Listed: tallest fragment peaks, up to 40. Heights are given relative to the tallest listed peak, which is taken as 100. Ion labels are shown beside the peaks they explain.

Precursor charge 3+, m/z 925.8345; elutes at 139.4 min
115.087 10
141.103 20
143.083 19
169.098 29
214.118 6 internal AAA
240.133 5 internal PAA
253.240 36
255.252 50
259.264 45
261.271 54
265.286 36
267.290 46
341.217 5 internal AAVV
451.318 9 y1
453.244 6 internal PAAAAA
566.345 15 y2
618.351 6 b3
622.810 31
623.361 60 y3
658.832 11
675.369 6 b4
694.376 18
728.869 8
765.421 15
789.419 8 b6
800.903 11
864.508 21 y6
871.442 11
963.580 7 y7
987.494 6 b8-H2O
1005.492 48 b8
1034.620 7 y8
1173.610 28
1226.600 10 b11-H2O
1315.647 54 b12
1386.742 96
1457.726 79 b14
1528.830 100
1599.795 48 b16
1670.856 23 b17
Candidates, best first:
1) [TMTpro]-GQQGGGSEPAAAAAAAAAAVVAAGDK[TMTpro]	near certain
Mods: a TMTpro tag on the N-terminus and a TMTpro tag on K26
Mass error: +0.3 ppm
Explained intensity: 39%
Bonds covered: 14 of 25
Protein match: Poly(U)-binding-splicing factor PUF60 (Puf60, A0A8C2MFY3)
Residues: 12-37
Peptide ends: one end was not made by the enzyme

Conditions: The sample under study is from Cricetulus griseus. Conditions of this sample: run type: fraction series; strain: CHO-K1 GS; material: cells; extract: tryptic peptides, high pH reversed-phase fraction; fraction: fraction 3. Protease: trypsin. Which instrument? timsTOF Pro.